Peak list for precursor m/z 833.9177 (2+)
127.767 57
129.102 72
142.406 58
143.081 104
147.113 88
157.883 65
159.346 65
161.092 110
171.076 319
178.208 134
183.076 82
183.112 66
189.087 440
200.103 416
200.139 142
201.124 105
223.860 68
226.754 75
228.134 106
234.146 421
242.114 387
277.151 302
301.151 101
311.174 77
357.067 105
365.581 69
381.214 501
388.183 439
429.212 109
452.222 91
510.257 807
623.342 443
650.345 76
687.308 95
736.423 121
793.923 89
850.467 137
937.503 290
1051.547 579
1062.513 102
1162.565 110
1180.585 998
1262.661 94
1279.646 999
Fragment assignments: 147.11 [y1+] | 234.15 [y2+] | 381.21 [y3+] | 510.26 [y4+] | 623.34 [y5+] | 736.42 [y6+] | 850.47 [y7+] | 937.50 [y8+] | 1051.55 [y9+] | 1180.59 [y10+] | 1279.65 [y11+] | 189.09 [b2+] | 388.18 [b4+] | 129.10 [y1-H2O+] | 1162.57 [y10-H2O+] | 171.08 [b2-H2O+] | 242.11 [b3-H2O+] | 161.09 [a2+] | 200.10 [AQ internal] | 200.14 [QV-CO internal] | 228.13 [QV internal] | 301.15 [TAQ internal] | 429.21 [NSNL internal]
Likeliest peptide: STAQVENSNLIEFSK
Confidence in the match: 0.99
PTMs: none
Elemental formula: C71H115N19O27
Calculated mass: 1665.8210 Da
Mass error: -0.1 ppm
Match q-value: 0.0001
Species: Trichoplusia ni
Observed mass: 1665.821 Da
Residues whose order the peaks leave open: S1-T2, A3-Q4

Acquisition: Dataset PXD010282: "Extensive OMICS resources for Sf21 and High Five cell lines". The study covers Spodoptera frugiperda and Trichoplusia ni. Recorded for this sample: strain: High Five; material: cells; extract: tryptic peptides, high pH reversed-phase prefractionated; method: MaxQuant Andromeda peak list, HCD FTMS. The enzyme used for digestion was trypsin. Multiply charged fragments may be listed at their singly charged m/z, since the data were charge-deconvoluted.